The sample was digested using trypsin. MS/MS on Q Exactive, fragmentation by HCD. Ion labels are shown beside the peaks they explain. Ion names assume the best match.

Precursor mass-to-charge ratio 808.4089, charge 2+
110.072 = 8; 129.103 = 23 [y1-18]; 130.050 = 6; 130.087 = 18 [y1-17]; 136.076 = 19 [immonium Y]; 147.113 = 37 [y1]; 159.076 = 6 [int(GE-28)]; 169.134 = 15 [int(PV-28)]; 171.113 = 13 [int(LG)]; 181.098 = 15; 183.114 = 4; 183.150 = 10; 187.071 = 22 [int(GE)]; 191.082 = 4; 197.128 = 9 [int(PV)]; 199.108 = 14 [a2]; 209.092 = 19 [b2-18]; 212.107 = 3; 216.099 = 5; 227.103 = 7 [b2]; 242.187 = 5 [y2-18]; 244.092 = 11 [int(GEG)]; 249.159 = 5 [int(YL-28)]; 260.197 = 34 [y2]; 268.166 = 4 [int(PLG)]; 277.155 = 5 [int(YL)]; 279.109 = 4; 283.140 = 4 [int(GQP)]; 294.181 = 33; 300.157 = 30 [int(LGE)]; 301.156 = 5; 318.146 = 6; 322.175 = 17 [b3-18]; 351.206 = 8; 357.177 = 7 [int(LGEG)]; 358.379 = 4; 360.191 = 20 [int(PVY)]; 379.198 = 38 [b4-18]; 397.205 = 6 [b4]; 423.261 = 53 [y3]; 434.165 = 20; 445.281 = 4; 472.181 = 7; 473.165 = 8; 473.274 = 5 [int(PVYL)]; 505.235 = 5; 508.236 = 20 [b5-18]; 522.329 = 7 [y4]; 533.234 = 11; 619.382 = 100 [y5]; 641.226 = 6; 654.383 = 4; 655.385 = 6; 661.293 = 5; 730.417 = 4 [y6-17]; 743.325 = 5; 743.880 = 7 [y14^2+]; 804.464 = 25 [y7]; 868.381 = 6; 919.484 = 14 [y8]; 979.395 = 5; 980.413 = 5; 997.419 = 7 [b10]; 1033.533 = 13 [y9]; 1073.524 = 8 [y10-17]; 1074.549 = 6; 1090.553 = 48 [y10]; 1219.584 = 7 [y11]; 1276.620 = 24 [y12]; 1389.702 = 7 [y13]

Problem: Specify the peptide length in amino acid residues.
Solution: 15 residues long.

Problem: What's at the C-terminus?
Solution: K, lysine.

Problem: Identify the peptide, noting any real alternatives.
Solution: EPLGEGNDGQPVYLK [secure]